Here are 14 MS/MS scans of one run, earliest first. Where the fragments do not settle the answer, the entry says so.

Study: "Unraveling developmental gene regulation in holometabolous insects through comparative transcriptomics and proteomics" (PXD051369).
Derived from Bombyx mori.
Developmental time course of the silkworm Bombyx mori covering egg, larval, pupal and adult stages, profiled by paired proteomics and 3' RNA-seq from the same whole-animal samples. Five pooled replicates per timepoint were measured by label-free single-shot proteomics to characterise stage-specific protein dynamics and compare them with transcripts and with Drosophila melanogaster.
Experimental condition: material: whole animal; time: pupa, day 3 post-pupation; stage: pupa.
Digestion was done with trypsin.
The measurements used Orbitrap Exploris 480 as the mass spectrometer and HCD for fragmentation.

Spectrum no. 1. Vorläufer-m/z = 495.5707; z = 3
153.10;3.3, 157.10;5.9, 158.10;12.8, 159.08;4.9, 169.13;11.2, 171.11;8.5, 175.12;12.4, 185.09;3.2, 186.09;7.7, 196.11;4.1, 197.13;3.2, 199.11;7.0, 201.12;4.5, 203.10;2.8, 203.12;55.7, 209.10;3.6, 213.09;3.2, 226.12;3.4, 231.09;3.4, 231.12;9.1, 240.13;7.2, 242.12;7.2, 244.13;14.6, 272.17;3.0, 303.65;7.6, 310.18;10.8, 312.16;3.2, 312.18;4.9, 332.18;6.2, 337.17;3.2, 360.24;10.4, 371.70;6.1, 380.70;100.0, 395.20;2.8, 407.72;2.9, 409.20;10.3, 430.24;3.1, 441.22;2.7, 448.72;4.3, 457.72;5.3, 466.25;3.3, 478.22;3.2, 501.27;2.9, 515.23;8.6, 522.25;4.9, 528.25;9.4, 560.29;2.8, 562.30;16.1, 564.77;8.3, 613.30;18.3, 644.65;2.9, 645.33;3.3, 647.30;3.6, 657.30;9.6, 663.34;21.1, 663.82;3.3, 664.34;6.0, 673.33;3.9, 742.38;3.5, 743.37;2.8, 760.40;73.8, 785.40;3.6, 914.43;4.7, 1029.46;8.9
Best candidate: GTTPVDEKESEHR [almost certain]
Calculated mass: 1483.6903 Da
Error: -0.0 ppm
Matched intensity: 21%
Cleavages seen: 11 of 12
Specificity: one end was not made by the enzyme
Residues the ladder does not order: G1-T2
Ion assignments: 175.12 -> y1, 312.18 -> y2, 441.22 -> y3, 528.25 -> y4, 657.30 -> y5, 785.40 -> y6, 914.43 -> y7, 457.72 -> y7²⁺, 1029.46 -> y8, 515.23 -> y8²⁺, 564.77 -> y9²⁺, 613.30 -> y10²⁺, 409.20 -> y10³⁺, 663.82 -> y11²⁺, 159.08 -> b2, 448.72 -> y7-H2O²⁺, 242.12 -> b3-H2O

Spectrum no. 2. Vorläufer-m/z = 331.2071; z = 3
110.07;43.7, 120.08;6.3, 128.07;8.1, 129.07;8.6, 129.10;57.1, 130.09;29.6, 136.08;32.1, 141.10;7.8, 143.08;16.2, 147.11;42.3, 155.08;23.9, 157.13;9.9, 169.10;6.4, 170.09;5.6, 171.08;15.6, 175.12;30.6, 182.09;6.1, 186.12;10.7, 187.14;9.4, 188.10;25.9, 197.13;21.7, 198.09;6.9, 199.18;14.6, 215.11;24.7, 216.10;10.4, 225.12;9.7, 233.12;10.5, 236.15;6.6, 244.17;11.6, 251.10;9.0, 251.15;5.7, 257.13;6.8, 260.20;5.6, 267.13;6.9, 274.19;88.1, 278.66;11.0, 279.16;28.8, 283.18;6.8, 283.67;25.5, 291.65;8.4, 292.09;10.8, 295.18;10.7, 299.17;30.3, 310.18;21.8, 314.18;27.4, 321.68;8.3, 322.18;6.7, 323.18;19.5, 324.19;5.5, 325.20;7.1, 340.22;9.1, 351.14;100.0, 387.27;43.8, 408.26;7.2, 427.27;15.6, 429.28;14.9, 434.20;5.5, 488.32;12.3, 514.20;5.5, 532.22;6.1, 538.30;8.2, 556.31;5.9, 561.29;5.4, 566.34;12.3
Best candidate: QALIHK[+57.0215]PK [more likely than not]
Ion assignments: 147.11 -> y1, 244.17 -> y2, 429.28 -> y3, 566.34 -> y4, 283.67 -> y4²⁺, 340.22 -> y5²⁺, 129.10 -> y1-H2O, 130.09 -> y1-NH3, 182.09 -> b2-H2O, 295.18 -> b3-H2O, 408.26 -> b4-H2O, 325.20 -> parent-H2O³⁺, 110.07 -> Imm-H

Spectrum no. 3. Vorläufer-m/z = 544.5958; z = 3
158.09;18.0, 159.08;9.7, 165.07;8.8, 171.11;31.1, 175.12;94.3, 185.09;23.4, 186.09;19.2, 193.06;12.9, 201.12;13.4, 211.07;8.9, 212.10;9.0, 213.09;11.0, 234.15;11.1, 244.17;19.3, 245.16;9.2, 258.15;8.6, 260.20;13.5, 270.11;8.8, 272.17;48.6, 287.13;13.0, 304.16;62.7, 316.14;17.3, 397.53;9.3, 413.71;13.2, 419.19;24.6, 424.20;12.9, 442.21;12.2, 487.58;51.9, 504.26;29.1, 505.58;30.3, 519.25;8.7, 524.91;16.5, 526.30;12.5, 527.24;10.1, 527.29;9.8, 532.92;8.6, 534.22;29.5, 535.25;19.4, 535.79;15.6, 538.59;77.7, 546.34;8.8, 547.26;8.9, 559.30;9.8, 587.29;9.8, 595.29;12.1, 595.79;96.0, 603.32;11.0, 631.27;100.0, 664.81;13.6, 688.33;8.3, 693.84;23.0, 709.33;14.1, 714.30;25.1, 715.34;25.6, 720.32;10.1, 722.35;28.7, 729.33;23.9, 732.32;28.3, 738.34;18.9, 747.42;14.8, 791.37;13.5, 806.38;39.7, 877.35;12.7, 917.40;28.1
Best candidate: [+42.0106]-EGGRPMRPNYQER [highly likely]
Calculated mass: 1630.7634 Da
Error: +1.3 ppm
Matched intensity: 44%
Cleavages seen: 8 of 12
Residues the ladder does not order: G2-R4, M6-R7, Y10-Q11
Ion assignments: 175.12 -> y1, 304.16 -> y2, 595.29 -> y4, 709.33 -> y5, 806.38 -> y6, 547.26 -> y8²⁺, 595.79 -> y9²⁺, 487.58 -> y12³⁺, 442.21 -> b4, 413.71 -> b7²⁺, 519.25 -> b9²⁺, 664.81 -> b11²⁺, 729.33 -> b12²⁺, 158.09 -> y1-NH3, 287.13 -> y2-NH3, 693.84 -> y11-NH3²⁺, 722.35 -> y12-NH3²⁺, 211.07 -> b2-H2O, 424.20 -> b4-H2O, 538.59 -> parent-H2O³⁺, 212.10 -> int. PN

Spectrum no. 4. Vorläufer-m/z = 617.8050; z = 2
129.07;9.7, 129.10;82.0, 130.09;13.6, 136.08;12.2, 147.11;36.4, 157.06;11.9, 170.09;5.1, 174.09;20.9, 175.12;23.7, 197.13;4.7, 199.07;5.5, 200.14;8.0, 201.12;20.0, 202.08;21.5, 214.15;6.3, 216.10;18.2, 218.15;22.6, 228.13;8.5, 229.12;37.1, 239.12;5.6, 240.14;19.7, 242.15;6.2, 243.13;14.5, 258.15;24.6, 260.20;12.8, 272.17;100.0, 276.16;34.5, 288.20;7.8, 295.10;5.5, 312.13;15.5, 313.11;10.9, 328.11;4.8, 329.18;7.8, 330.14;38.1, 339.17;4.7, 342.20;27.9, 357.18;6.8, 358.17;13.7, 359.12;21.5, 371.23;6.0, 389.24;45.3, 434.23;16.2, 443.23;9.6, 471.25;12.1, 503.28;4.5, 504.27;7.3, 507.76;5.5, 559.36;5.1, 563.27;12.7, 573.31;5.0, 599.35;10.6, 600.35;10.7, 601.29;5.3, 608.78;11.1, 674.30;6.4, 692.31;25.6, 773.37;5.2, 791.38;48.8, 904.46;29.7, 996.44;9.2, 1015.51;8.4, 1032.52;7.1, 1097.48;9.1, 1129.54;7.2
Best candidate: NSQIVEESEKA picked at isotope +1 [almost certain]
Calculated mass: 1232.5885 Da
Matched intensity: 35%
Cleavages seen: 7 of 10
Species: Bombyx mori
Residues the ladder does not order: N1-S2, S8-E9, K10-A11
Ion assignments: 218.15 -> y2, 434.23 -> y4, 563.27 -> y5, 692.31 -> y6, 791.38 -> y7, 904.46 -> y8, 1032.52 -> y9, 202.08 -> b2, 330.14 -> b3, 443.23 -> b4, 200.14 -> y2-H2O, 201.12 -> y2-NH3, 329.18 -> y3-H2O, 674.30 -> y6-H2O, 773.37 -> y7-H2O, 1015.51 -> y9-NH3, 507.76 -> y9-H2O²⁺, 312.13 -> b3-H2O, 313.11 -> b3-NH3, 174.09 -> a2, 342.20 -> int. IVE, 471.25 -> int. IVEE

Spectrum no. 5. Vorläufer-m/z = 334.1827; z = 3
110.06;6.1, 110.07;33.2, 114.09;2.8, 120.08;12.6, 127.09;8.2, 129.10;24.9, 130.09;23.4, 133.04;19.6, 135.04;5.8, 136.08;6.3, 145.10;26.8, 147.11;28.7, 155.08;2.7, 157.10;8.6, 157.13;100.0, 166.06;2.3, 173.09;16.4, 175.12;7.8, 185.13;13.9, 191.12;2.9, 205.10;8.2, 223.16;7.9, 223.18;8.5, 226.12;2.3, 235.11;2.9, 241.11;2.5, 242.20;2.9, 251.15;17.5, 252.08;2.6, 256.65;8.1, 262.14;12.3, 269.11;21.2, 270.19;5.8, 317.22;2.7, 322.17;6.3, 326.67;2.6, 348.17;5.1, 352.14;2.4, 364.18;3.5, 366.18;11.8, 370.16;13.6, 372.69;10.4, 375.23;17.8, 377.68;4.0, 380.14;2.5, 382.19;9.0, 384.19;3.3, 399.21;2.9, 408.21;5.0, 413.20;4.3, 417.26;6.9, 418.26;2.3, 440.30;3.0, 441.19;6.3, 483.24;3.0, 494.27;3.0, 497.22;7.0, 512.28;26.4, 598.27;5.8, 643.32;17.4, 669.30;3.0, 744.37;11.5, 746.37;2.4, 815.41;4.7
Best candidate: AIATMHLDK picked at isotope +1 [almost certain]
Calculated mass: 998.5219 Da
Matched intensity: 75%
Cleavages seen: 7 of 8
Species: Bombyx mori
Residues the ladder does not order: A1-I2
Ion assignments: 147.11 -> y1, 262.14 -> y2, 375.23 -> y3, 512.28 -> y4, 256.65 -> y4²⁺, 643.32 -> y5, 322.17 -> y5²⁺, 744.37 -> y6, 372.69 -> y6²⁺, 815.41 -> y7, 408.21 -> y7²⁺, 185.13 -> b2, 129.10 -> y1-H2O, 130.09 -> y1-NH3, 494.27 -> y4-H2O, 399.21 -> y7-H2O²⁺, 157.13 -> a2, 145.10 -> int. AT-CO, 155.08 -> int. AT-H2O, 173.09 -> int. AT, 223.16 -> int. HL-CO, 241.11 -> int. MH-CO, 251.15 -> int. HL, 269.11 -> int. MH, 352.14 -> int. TMH-H2O, 366.18 -> int. HLD, 370.16 -> int. TMH, 382.19 -> int. MHL, 441.19 -> int. ATMH, 483.24 -> int. TMHL, 497.22 -> int. MHLD, 110.07 -> Imm-H

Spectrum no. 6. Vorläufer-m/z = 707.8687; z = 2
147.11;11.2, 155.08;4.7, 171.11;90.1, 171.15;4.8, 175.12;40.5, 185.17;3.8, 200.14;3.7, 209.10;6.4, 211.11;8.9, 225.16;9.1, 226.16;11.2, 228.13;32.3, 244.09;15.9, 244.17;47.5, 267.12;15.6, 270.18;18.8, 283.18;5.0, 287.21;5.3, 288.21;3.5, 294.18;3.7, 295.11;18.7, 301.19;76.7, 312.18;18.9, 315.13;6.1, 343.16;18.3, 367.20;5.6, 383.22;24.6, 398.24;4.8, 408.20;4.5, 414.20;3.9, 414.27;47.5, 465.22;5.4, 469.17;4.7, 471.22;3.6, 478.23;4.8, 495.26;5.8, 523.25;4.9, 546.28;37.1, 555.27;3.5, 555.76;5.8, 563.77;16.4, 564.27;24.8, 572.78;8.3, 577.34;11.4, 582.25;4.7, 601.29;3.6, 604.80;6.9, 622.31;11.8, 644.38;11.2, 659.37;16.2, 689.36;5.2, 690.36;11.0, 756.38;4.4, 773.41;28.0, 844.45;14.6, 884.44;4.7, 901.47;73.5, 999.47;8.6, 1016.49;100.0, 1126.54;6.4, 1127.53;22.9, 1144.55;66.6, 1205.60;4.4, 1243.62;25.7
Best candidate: AVVQDGANIYAHR picked at isotope +1 [almost certain]
Calculated mass: 1412.7161 Da
Matched intensity: 66%
Cleavages seen: 11 of 12
Species: Bombyx mori
Residues the ladder does not order: A1-V2
Ion assignments: 175.12 -> y1, 312.18 -> y2, 383.22 -> y3, 546.28 -> y4, 659.37 -> y5, 773.41 -> y6, 844.45 -> y7, 901.47 -> y8, 1016.49 -> y9, 1144.55 -> y10, 572.78 -> y10²⁺, 1243.62 -> y11, 622.31 -> y11²⁺, 171.11 -> b2, 270.18 -> b3, 398.24 -> b4, 756.38 -> y6-NH3, 884.44 -> y8-NH3, 999.47 -> y9-NH3, 1126.54 -> y10-H2O, 1127.53 -> y10-NH3, 563.77 -> y10-H2O²⁺, 564.27 -> y10-NH3²⁺, 495.26 -> b5-H2O, 200.14 -> int. VQ-CO, 209.10 -> int. AH, 228.13 -> int. VQ, 244.09 -> int. QD, 343.16 -> int. VQD

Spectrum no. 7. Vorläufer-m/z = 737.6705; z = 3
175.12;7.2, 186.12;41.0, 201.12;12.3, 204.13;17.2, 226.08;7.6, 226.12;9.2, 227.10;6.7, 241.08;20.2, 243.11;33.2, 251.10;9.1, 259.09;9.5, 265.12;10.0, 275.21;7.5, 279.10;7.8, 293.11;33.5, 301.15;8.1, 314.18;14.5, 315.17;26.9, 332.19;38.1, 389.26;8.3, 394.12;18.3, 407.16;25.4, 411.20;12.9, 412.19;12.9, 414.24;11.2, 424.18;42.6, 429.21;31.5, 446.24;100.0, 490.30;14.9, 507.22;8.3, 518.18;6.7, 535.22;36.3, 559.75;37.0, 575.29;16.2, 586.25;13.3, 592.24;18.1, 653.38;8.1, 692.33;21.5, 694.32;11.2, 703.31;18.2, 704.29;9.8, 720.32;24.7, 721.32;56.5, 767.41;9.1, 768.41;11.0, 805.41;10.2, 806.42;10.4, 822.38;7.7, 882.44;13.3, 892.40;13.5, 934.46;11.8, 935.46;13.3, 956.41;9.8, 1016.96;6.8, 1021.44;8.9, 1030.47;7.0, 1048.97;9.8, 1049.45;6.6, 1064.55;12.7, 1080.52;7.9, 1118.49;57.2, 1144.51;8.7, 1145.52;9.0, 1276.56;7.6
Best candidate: IGKDYDIEMN[+0.9840]M[+15.9949]DNYTNKK picked at isotope +2 [about even]; else IGKDYDIEM[+15.9949]NMDNYTNKK picked at isotope +3 [less likely]; else IGKDYDIEMNM[+15.9949]DNYTNKK picked at isotope +3 [less likely]
Ion assignments (first sequence): 275.21 -> y2, 389.26 -> y3, 490.30 -> y4, 767.41 -> y6, 882.44 -> y7, 1144.51 -> y9, 414.24 -> b4, 692.33 -> b6, 805.41 -> b7, 934.46 -> b8, 768.41 -> y6 iso1, 806.42 -> b7 iso1, 935.46 -> b8 iso1, 1145.52 -> y9 iso1

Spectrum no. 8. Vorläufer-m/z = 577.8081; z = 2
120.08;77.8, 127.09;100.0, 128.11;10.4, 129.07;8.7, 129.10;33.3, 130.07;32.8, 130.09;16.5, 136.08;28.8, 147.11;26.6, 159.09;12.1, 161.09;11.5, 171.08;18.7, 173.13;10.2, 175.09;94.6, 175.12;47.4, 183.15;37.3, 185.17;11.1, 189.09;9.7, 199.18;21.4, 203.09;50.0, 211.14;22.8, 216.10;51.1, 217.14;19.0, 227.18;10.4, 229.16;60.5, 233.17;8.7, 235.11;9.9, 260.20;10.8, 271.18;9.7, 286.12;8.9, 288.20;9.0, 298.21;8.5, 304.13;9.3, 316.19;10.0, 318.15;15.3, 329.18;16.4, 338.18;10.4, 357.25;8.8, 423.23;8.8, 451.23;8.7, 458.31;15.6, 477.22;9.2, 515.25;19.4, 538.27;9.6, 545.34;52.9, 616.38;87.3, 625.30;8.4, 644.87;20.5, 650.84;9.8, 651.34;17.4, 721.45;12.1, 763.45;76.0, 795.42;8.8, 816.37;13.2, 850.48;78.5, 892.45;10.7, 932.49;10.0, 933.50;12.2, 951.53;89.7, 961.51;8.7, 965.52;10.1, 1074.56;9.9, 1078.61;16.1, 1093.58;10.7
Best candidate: AMTSFASGIIR picked at isotope +1 [almost certain]
Calculated mass: 1152.5961 Da
Matched intensity: 54%
Cleavages seen: 8 of 10
Species: Bombyx mori
Residues the ladder does not order: A1-M2, G8-I9
Ion assignments: 175.12 -> y1, 288.20 -> y2, 458.31 -> y4, 545.34 -> y5, 616.38 -> y6, 763.45 -> y7, 850.48 -> y8, 951.53 -> y9, 203.09 -> b2, 304.13 -> b3, 271.18 -> y2-NH3, 286.12 -> b3-H2O, 175.09 -> a2, 161.09 -> int. TS-CO, 171.08 -> int. TS-H2O, 189.09 -> int. TS, 199.18 -> int. II-CO, 216.10 -> int. ASG, 227.18 -> int. II, 235.11 -> int. SF, 329.18 -> int. ASGI, 120.08 -> Imm-F

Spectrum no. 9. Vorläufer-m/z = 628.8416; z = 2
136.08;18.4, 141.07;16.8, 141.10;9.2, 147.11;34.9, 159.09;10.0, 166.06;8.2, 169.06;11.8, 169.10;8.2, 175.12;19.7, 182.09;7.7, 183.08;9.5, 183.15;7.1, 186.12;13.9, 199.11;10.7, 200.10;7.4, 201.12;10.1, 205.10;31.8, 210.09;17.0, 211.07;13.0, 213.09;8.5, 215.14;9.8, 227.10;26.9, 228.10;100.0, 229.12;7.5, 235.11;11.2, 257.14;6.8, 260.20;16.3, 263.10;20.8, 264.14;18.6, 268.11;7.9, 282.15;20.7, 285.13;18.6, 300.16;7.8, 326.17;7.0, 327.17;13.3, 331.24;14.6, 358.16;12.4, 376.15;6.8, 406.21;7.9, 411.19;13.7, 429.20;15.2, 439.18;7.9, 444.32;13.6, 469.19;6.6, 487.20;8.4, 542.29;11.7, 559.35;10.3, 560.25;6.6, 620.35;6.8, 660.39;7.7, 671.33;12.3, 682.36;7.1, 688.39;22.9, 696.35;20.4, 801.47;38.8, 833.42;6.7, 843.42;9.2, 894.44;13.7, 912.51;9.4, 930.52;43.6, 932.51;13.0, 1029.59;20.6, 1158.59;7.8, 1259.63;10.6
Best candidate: [+42.0106]-ANVEIEDLAIK [more likely than not]
Ion assignments: 147.11 -> y1, 260.20 -> y2, 331.24 -> y3, 444.32 -> y4, 559.35 -> y5, 688.39 -> y6, 801.47 -> y7, 930.52 -> y8, 1029.59 -> y9, 228.10 -> b2, 327.17 -> b3, 912.51 -> y8-H2O, 210.09 -> b2-H2O, 211.07 -> b2-NH3, 439.18 -> b4-NH3, 200.10 -> a2, 300.16 -> int. DLA, 358.16 -> int. IED, 429.20 -> int. EDLA, 487.20 -> int. EIED

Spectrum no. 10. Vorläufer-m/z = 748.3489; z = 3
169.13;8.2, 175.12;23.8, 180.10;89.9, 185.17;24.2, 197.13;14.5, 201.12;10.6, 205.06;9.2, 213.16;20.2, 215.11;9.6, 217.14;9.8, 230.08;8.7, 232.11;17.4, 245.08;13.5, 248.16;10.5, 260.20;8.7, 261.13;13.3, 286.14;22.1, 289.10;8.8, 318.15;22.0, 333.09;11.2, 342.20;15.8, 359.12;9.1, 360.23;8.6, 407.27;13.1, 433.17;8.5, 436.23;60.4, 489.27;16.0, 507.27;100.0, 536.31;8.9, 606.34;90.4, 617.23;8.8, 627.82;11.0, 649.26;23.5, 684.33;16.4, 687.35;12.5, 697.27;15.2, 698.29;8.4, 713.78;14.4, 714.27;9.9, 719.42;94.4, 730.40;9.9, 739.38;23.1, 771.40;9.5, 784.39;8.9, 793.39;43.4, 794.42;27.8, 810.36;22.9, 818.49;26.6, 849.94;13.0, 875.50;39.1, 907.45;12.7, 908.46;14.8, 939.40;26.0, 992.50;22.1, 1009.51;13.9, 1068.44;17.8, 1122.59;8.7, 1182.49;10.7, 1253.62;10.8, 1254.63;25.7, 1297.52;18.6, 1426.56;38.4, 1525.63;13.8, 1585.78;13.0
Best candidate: C[+57.0215]VNGEGVQ[+0.9840]FSC[+57.0215]QPGTIFNVK picked at isotope +1 [less likely]; else C[+57.0215]VNGEGVQFSC[+57.0215]Q[+0.9840]PGTIFNVK picked at isotope +1 [less likely]; else C[+57.0215]VN[+0.9840]GEGVQFSC[+57.0215]QPGTIFNVK picked at isotope +1 [less likely]
Ion assignments (first sequence): 360.23 -> y3, 875.50 -> y8, 617.23 -> b6, 698.29 -> b7-H2O, 232.11 -> a2

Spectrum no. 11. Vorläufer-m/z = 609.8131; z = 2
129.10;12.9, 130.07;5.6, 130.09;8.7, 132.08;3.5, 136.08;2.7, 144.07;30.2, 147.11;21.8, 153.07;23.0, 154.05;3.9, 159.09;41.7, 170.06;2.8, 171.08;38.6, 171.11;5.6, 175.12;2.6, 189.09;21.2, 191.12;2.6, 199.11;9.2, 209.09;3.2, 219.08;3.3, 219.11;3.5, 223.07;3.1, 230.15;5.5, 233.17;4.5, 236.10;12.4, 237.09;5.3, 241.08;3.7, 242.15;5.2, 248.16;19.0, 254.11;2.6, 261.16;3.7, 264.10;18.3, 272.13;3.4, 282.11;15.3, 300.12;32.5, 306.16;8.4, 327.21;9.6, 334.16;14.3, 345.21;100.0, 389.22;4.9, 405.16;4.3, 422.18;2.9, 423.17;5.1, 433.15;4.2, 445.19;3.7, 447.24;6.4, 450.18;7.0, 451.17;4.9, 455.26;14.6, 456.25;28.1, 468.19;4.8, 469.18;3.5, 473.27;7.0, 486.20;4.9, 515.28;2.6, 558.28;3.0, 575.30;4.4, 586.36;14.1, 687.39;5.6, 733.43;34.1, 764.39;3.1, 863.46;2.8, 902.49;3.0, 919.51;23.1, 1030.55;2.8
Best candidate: [+42.0106]-EQWFLQPTK [highly likely]
Calculated mass: 1217.6081 Da
Error: +2.9 ppm
Matched intensity: 70%
Cleavages seen: 7 of 8
Residues the ladder does not order: E1-Q2
Ion assignments: 147.11 -> y1, 248.16 -> y2, 345.21 -> y3, 473.27 -> y4, 586.36 -> y5, 733.43 -> y6, 919.51 -> y7, 300.12 -> b2, 486.20 -> b3, 129.10 -> y1-H2O, 130.09 -> y1-NH3, 230.15 -> y2-H2O, 327.21 -> y3-H2O, 455.26 -> y4-H2O, 456.25 -> y4-NH3, 1030.55 -> y8-NH3, 515.28 -> y8-H2O²⁺, 282.11 -> b2-H2O, 468.19 -> b3-H2O, 144.07 -> a1, 272.13 -> a2, 171.11 -> int. PT-CO, 199.11 -> int. PT, 233.17 -> int. FL-CO, 242.15 -> int. LQ, 261.16 -> int. FL, 306.16 -> int. WF-CO, 334.16 -> int. WF, 389.22 -> int. FLQ, 447.24 -> int. WFL, 575.30 -> int. QWFL, 159.09 -> Imm-W

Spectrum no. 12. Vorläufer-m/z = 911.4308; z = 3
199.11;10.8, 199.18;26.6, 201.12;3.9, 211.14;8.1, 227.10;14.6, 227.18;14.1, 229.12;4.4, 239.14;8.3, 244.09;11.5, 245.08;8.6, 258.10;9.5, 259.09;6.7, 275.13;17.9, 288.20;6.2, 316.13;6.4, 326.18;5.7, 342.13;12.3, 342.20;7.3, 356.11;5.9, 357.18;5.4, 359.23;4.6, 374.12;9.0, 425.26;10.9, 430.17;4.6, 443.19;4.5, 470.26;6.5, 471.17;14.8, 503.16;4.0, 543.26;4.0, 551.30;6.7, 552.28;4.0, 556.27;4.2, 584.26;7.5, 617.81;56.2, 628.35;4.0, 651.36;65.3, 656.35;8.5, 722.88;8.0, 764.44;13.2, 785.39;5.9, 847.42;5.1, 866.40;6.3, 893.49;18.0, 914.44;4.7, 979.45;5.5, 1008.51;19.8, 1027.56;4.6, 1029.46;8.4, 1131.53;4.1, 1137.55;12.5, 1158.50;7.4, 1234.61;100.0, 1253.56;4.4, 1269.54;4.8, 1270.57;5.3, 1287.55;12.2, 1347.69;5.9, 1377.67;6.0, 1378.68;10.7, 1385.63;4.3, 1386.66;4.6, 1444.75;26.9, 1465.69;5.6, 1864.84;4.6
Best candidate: LLDQWEEDEEPLPEDELPEHLR picked at isotope +1 [almost certain]
Calculated mass: 2730.2661 Da
Matched intensity: 83%
Cleavages seen: 18 of 21
Species: Bombyx mori
Residues the ladder does not order: P18-E19, L21-R22
Ion assignments: 288.20 -> y2, 425.26 -> y3, 651.36 -> y5, 326.18 -> y5²⁺, 764.44 -> y6, 893.49 -> y7, 1008.51 -> y8, 1137.55 -> y9, 1234.61 -> y10, 617.81 -> y10²⁺, 1347.69 -> y11, 1444.75 -> y12, 722.88 -> y12²⁺, 1131.53 -> y18²⁺, 227.18 -> b2, 342.20 -> b3, 470.26 -> b4, 656.35 -> b5, 785.39 -> b6, 914.44 -> b7, 1029.46 -> b8, 1158.50 -> b9, 1287.55 -> b10, 1269.54 -> b10-H2O, 1270.57 -> b21-NH3²⁺, 199.18 -> a2, 628.35 -> a5, 199.11 -> int. EP-CO, 201.12 -> int. LD-CO, 211.14 -> int. PL, 227.10 -> int. EP, 229.12 -> int. LD, 244.09 -> int. DQ, 245.08 -> int. ED, 259.09 -> int. EE, 316.13 -> int. WE, 342.13 -> int. PED, 357.18 -> int. LDQ, 374.12 -> int. EED, 430.17 -> int. DQW, 471.17 -> int. DEEP, 503.16 -> int. EEDE, 543.26 -> int. LDQW, 584.26 -> int. PEDEL

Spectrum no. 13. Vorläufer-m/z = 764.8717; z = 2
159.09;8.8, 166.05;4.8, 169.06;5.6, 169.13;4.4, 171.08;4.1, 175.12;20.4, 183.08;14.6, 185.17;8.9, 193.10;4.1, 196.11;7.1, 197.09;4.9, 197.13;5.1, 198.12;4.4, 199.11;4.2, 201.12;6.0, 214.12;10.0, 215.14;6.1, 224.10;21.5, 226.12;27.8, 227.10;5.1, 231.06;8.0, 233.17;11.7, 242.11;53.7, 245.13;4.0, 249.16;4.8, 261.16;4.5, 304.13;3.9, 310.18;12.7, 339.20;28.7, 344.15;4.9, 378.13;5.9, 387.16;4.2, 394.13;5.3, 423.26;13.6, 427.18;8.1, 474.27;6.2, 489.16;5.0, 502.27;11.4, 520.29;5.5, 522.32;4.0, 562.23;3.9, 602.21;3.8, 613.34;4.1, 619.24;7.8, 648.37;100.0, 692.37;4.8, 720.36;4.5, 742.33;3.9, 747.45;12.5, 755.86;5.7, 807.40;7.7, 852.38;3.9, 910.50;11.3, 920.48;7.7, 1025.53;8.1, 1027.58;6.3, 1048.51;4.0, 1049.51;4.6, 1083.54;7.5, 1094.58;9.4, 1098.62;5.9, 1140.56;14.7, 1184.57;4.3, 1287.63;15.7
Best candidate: [+42.0106]-AQFDDYVPQLYK [highly likely]
Calculated mass: 1527.7246 Da
Error: +2.8 ppm
Matched intensity: 58%
Cleavages seen: 7 of 11
Species: Bombyx mori
Residues the ladder does not order: A1-Q2, Y6-V7, P8-Q9, Y11-K12
Ion assignments: 310.18 -> y2, 423.26 -> y3, 648.37 -> y5, 910.50 -> y7, 1025.53 -> y8, 1140.56 -> y9, 1287.63 -> y10, 242.11 -> b2, 619.24 -> b5, 224.10 -> b2-H2O, 602.21 -> b5-NH3, 214.12 -> a2, 755.86 -> parent-H2O²⁺, 169.13 -> int. VP-CO, 197.13 -> int. VP, 198.12 -> int. PQ-CO, 226.12 -> int. PQ, 231.06 -> int. DD, 339.20 -> int. PQL, 394.13 -> int. DDY, 502.27 -> int. PQLY

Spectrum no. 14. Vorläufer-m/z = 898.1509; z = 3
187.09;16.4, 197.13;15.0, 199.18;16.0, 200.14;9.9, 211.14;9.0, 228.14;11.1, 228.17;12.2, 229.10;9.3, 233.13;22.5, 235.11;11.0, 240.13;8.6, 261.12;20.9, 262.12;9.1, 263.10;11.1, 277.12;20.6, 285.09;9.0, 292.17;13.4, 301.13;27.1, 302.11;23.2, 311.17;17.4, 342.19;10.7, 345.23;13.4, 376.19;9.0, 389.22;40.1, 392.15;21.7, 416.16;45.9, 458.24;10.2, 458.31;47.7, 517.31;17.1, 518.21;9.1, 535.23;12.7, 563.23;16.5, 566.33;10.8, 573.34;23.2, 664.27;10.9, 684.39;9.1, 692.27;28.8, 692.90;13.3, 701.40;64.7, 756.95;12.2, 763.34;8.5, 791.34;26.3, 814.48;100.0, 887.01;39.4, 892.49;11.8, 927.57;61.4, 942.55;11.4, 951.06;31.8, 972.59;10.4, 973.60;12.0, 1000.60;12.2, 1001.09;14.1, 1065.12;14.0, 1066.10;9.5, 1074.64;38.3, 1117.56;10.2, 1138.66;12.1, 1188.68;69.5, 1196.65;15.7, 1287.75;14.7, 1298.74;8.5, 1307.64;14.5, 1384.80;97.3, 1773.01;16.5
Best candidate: GGWDFEVKPYKPVNFLLQDIAVR picked at isotope +1 [almost certain]
Calculated mass: 2690.4221 Da
Matched intensity: 85%
Cleavages seen: 17 of 22
Residues the ladder does not order: G1-W3, P9-Y10, A21-R23
Ion assignments: 345.23 -> y3, 458.31 -> y4, 573.34 -> y5, 701.40 -> y6, 814.48 -> y7, 927.57 -> y8, 1074.64 -> y9, 1188.68 -> y10, 1287.75 -> y11, 1384.80 -> y12, 692.90 -> y12²⁺, 756.95 -> y13²⁺, 1773.01 -> y15, 887.01 -> y15²⁺, 951.06 -> y16²⁺, 1000.60 -> y17²⁺, 1065.12 -> y18²⁺, 1138.66 -> y19²⁺, 301.13 -> b3, 416.16 -> b4, 563.23 -> b5, 692.27 -> b6, 791.34 -> b7, 1307.64 -> b11, 1117.56 -> b19²⁺, 684.39 -> y12-NH3²⁺, 942.55 -> y16-NH3²⁺, 535.23 -> a5, 664.27 -> a6, 763.34 -> a7, 197.13 -> int. PV, 228.17 -> int. VK, 233.13 -> int. PY-CO, 235.11 -> int. DF-CO, 261.12 -> int. PY, 262.12 -> int. NF, 263.10 -> int. DF, 277.12 -> int. FE, 292.17 -> int. YK, 302.11 -> int. WD, 311.17 -> int. PVN, 376.19 -> int. FEV, 389.22 -> int. KPY, 392.15 -> int. DFE, 517.31 -> int. KPYK